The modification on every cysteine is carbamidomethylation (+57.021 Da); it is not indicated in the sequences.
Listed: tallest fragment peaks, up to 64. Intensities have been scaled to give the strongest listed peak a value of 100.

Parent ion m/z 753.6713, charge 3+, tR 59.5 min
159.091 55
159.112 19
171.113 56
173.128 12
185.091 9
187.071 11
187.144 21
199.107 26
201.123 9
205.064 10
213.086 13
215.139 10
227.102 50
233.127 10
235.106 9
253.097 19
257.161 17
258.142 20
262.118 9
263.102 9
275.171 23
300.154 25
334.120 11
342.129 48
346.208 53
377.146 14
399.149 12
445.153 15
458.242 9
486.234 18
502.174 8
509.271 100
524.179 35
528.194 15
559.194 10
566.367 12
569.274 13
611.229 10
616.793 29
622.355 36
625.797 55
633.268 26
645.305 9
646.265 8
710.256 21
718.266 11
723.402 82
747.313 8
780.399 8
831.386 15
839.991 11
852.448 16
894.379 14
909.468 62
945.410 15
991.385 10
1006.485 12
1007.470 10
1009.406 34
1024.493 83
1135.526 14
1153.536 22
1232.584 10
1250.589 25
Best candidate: GLEWM[Oxidation]GGFDPEDGETIYAQK
Match confidence: 99%
Modifications: oxidation on M5
Explained intensity: 83%
Species: Homo sapiens
Measured neutral mass: 2257.992 Da
Order taken from the database: G1-L2, Q19-K20
What each peak is:
159.091 55 Imm-W
159.112 19 ?
171.113 56 b2
173.128 12 ?
185.091 9 internal-DP-CO
187.071 11 internal-GE
187.144 21 internal-TI-CO
199.107 26 internal-PE-CO
201.123 9 ?
205.064 10 internal-M[Oxidation]G
213.086 13 internal-DP
215.139 10 internal-TI
227.102 50 internal-PE
233.127 10 ?
235.106 9 internal-YA
253.097 19 ?
257.161 17 y2-H2O
258.142 20 y2-NH3
262.118 9 internal-GGF
263.102 9 internal-FD
275.171 23 y2
300.154 25 b3
334.120 11 internal-WM[Oxidation]
342.129 48 internal-DPE
346.208 53 y3
377.146 14 internal-GGFD
399.149 12 internal-PEDG
445.153 15 ?
458.242 9 a4
486.234 18 b4
502.174 8 ?
509.271 100 y4
524.179 35 ?
528.194 15 internal-PEDGE
559.194 10 ?
566.367 12 ?
569.274 13 b5-CH4SO
611.229 10 ?
616.793 29 y11-H2O++
622.355 36 y5
625.797 55 y11++
633.268 26 b5
645.305 9 ?
646.265 8 ?
710.256 21 ?
718.266 11 ?
723.402 82 y6
747.313 8 b7
780.399 8 ?
831.386 15 ?
839.991 11 ?
852.448 16 y7
894.379 14 b8
909.468 62 y8
945.410 15 b9-CH4SO
991.385 10 ?
1006.485 12 y9-H2O
1007.470 10 y9-NH3
1009.406 34 b9
1024.493 83 y9
1135.526 14 y10-H2O
1153.536 22 y10
1232.584 10 y11-H2O
1250.589 25 y11

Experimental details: Species sampled: Homo sapiens. Serum IgG affinity-purified on desmoglein (Dsg1/Dsg3); bound and unbound fractions, heavy chains analysed, digested and run by LC-MS/MS on a Q Exactive Plus. Sample details: material: serum antibodies; clinical group: pemphigus; extract: desmoglein affinity column unbound fraction; method: LC-MS/MS, Q Exactive Plus. Proteins were proteolysed with trypsin. The spectra were recorded with HCD fragmentation.